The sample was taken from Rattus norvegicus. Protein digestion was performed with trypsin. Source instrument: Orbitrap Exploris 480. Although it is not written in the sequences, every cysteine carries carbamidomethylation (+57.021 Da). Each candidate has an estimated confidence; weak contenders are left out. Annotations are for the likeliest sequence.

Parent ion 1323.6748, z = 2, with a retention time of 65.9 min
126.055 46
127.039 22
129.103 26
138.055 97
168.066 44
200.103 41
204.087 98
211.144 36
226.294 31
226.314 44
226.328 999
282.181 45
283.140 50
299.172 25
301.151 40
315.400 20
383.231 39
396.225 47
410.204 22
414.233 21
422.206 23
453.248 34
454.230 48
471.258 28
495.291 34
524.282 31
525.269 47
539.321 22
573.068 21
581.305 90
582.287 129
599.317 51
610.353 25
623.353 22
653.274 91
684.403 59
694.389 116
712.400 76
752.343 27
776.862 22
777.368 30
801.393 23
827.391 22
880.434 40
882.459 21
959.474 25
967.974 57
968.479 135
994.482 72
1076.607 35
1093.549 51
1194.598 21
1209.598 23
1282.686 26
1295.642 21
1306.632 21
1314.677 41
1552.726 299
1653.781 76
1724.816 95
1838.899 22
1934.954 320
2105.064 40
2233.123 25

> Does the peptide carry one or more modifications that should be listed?
Negative.

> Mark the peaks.
422.206 → y4
653.274 → y6
752.343 → y7
880.434 → y8
994.482 → y9
1093.549 → y10
1194.598 → y11
1295.642 → y12
1552.726 → y14
776.862 → y14²⁺
1653.781 → y15
827.391 → y15²⁺
1724.816 → y16
1934.954 → y18
967.974 → y18²⁺
2105.064 → y20
2233.123 → y22
200.103 → b2
301.151 → b3
414.233 → b4
471.258 → b5
599.317 → b7
712.400 → b8
129.103 → y1-H2O
959.474 → y18-NH3²⁺
283.140 → b3-H2O
396.225 → b4-H2O
453.248 → b5-H2O
454.230 → b5-NH3
524.282 → b6-H2O
525.269 → b6-NH3
581.305 → b7-H2O
582.287 → b7-NH3
694.389 → b8-H2O
1076.607 → b12-H2O
684.403 → a8
1314.677 → precursor-H2O²⁺
211.144 → internal-LP
282.181 → internal-PIA
299.172 → internal-LGAG
383.231 → internal-PIAT
777.368 → y14²⁺ iso1

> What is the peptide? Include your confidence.
1. QATLGAGLPIATPCTTVNKVCASGMK (prob. 99%)

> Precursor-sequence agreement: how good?
The theoretical value, m/z 1323.6742, yields a relative error of +0.4 ppm.

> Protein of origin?
Acetyl-CoA acetyltransferase, mitochondrial (Acat1, P17764), residues 103 to 128.